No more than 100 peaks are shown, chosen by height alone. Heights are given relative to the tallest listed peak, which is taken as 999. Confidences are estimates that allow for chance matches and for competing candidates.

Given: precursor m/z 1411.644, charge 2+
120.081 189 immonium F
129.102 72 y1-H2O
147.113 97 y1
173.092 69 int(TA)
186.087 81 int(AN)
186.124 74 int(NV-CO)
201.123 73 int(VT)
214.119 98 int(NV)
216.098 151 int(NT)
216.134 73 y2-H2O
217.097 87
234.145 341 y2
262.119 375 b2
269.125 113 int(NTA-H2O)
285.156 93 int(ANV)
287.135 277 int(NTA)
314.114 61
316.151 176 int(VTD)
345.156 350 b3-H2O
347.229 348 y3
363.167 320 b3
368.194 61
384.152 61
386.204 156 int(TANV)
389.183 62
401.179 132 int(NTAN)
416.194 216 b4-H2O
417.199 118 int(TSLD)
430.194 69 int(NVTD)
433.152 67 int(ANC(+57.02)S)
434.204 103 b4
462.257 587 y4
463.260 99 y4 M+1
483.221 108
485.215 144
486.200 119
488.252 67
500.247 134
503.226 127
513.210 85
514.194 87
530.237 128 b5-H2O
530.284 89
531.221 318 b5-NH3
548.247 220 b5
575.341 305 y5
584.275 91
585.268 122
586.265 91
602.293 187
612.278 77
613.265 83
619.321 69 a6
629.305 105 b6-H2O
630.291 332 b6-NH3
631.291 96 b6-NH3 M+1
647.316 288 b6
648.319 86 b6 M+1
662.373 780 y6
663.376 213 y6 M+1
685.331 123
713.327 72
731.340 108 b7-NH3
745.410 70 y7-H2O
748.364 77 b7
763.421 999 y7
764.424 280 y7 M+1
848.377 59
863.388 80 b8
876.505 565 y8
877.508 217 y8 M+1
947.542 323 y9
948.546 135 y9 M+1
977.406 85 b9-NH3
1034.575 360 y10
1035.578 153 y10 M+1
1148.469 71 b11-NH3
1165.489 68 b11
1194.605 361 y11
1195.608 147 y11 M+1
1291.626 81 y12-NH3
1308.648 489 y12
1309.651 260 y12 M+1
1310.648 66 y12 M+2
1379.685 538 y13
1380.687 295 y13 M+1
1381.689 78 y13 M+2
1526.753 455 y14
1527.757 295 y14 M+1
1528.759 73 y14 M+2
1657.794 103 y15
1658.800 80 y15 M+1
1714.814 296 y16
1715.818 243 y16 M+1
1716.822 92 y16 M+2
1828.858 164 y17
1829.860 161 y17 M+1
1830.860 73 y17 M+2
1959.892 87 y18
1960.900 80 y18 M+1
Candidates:
- FNTANVTDMNGMFANC(+57.02)SALTSLDLSK | 99%
Modified residues: carbamidomethylation on C16
Formula: C118H188N32O42S3
Calculated monoisotopic mass: 2821.2721 Da
Bonds covered: 24 of 25
Observed mass: 2821.273 Da
Order not fixed by the main ion series: F1-N2

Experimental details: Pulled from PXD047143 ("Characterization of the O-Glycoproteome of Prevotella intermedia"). Material from Prevotella intermedia ATCC 25611 = DSM 20706 was analysed. Sample conditions: strain: ATCC 25611. The peptides result from digestion with trypsin. Instrument used: Orbitrap Fusion Lumos.